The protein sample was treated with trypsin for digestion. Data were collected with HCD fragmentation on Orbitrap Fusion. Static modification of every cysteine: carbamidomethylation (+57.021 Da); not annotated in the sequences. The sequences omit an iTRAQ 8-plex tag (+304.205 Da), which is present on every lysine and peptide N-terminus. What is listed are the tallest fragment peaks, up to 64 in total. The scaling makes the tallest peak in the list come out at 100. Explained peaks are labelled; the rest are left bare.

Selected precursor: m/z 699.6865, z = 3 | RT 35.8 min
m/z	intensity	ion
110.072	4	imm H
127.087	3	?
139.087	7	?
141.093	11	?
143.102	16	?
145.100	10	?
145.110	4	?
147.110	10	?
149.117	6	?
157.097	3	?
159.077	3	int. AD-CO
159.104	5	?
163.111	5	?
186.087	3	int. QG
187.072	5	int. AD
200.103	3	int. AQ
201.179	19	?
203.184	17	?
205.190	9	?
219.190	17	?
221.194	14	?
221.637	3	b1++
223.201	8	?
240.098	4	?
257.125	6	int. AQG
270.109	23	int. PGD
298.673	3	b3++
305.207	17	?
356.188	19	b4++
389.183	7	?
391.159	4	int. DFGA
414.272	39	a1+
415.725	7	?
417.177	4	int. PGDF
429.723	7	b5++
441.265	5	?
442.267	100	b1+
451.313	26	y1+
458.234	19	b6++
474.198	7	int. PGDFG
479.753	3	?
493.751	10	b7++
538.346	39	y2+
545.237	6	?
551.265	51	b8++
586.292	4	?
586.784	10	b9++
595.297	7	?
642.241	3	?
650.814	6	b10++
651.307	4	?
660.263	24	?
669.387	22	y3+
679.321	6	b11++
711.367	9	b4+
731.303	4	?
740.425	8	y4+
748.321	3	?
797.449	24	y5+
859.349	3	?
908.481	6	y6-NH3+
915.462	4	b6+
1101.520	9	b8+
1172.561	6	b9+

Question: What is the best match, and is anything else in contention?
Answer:
1. HPGDFGADAQGAMSK 0.99

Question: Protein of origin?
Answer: Myoglobin (MB, P02189), residues 120 to 134; the same sequence is also encoded elsewhere (other genes: 4).

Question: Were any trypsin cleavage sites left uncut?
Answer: Zero missed sites.

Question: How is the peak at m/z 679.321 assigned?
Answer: What appears at m/z 679.321 is b11++, namely the first 11 residues (HPGDFGADAQG), charge 2+.

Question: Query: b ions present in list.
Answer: b1, b3, b4, b5, b6, b7, b8, b9, b10 and b11.